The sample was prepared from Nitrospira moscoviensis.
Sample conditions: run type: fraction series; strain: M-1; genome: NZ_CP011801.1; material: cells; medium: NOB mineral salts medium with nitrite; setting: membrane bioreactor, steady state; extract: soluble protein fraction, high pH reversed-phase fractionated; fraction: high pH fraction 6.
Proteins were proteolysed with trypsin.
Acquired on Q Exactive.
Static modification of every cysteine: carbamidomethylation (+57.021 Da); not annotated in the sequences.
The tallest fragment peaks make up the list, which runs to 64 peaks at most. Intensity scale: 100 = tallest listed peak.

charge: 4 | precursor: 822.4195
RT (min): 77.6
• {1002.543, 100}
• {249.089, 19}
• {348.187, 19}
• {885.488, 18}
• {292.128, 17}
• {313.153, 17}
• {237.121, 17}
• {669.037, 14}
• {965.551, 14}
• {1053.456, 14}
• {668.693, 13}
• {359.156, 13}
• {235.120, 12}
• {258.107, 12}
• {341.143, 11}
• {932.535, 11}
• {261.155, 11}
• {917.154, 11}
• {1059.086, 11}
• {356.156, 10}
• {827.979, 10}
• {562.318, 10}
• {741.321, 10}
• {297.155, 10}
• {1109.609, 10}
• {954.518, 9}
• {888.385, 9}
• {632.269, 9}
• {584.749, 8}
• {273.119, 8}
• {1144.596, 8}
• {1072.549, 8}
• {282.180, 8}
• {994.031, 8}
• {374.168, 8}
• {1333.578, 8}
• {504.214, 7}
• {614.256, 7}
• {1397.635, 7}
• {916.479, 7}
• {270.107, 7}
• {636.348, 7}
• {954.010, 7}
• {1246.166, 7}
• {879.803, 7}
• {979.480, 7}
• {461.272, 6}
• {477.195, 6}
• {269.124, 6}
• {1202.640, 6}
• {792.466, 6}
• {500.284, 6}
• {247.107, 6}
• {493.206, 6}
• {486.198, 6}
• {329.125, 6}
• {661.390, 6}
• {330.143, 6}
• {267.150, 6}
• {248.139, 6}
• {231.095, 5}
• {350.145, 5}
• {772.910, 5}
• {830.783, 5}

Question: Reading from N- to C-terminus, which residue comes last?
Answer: K, that is, lysine.

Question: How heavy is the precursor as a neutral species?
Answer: A neutral mass of 3285.649 Da follows from (m/z − 1.00728) × 4.

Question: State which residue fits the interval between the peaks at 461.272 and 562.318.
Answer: The gap comes to 101.046. The residue that fits is threonine (T), residue mass 101.048.

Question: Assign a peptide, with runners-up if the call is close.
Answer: AGETYQFSGQTIPHDALIGRPDGTLVTLSGGK - high

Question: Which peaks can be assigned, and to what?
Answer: y20++ at 1002.543 | y4 at 348.187 | y18++ at 885.488 | YQ internal at 292.128 | y20+++ at 668.693 | b4 at 359.156 | PH internal at 235.120 | b3 at 258.107 | b4-H2O at 341.143 | y10 at 932.535 | y3 at 261.155 | y21++ at 1059.086 | y17++ at 827.979 | y6 at 562.318 | y22++ at 1109.609 | y19++ M+1 at 954.518 | b6-H2O at 632.269 | SGQ internal at 273.119 | y31+++ at 1072.549 | y20-NH3++ at 994.031 | SGQT internal at 374.168 | b5-H2O at 504.214 | PDG internal at 270.107 | y19+++ at 636.348 | y19++ at 954.010 | y26+++ at 879.803 | y5 at 461.272 | y16++ at 792.466 | y7 at 661.390 | ET internal at 231.095 | PHD internal at 350.145 | y25+++ at 830.783

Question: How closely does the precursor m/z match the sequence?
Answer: The m/z should be 822.4230 in theory, so the error is -4.3 ppm.

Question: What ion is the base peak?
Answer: The signal at m/z 1002.543 corresponds to y20++, namely the last 20 residues (PHDALIGRPDGTLVTLSGGK), charge 2+.